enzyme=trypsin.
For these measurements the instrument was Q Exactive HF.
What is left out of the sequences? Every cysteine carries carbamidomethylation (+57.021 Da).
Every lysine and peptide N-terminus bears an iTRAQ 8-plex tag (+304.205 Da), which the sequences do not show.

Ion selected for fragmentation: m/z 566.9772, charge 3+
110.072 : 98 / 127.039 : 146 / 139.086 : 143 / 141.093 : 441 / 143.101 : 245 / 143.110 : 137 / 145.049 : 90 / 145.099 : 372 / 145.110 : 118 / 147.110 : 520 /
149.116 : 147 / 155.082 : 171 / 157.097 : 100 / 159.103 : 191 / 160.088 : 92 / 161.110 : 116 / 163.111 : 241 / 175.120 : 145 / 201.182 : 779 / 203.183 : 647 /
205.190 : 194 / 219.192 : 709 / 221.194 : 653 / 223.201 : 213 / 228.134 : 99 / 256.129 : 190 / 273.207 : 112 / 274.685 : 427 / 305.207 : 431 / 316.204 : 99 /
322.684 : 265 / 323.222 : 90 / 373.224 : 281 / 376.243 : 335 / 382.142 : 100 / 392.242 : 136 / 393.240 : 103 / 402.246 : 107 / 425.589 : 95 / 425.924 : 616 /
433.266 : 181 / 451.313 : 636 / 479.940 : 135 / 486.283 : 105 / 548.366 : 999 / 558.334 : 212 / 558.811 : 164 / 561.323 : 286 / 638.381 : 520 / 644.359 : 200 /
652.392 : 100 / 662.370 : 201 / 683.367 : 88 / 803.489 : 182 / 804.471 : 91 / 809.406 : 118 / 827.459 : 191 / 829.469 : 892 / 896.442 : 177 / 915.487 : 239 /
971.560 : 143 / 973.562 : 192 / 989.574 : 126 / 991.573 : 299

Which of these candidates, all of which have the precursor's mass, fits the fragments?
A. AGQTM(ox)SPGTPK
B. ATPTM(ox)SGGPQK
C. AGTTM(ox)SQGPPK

Answer A: AGQTM(ox)SPGTPK. b and y ions with a match: 11 for A, 2 for B and 5 for C.

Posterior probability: 99%
Fragment matches:
451.313  y1
548.366  y2
274.685  y2++
803.489  y5
402.246  y5++
376.243  b1
433.266  b2
561.323  b3
662.370  b4
809.406  b5
896.442  b6
316.204  y3-H2O++
393.240  y5-H2O++
644.359  b4-H2O
305.207  intact tag